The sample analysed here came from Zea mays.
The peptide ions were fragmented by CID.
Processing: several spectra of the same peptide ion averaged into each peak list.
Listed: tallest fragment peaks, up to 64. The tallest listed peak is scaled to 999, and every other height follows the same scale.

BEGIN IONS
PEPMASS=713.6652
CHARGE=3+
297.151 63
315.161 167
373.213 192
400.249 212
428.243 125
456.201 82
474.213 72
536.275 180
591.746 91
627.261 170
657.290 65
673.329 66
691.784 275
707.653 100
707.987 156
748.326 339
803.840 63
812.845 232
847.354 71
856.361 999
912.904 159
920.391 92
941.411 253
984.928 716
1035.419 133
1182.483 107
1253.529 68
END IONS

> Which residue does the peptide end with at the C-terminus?
Arginine [R].

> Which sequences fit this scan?
GISGISEIEAFDC[Carbamidomethyl]SHYPTR
Reliability: 0.99

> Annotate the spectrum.
b4-H2O = 297.151, b4 = 315.161, y3 = 373.213, a5 = 400.249, b5 = 428.243, y4 = 536.275, y9++ = 591.746, y10++ = 627.261, y5 = 673.329, y11++ = 691.784, precursor-H2O+++ = 707.653, precursor-NH3+++ = 707.987, y12++ = 748.326, y13-H2O++ = 803.840, y13++ = 812.845, y14-H2O++ = 847.354, y14++ = 856.361, y15++ = 912.904, y7 = 920.391, y16++ = 941.411, y17++ = 984.928, y8 = 1035.419, y9 = 1182.483, y10 = 1253.529

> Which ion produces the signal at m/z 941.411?
The ion y16++ accounts for m/z 941.411: the last 16 residues (GISEIEAFDCSHYPTR), charge 2+.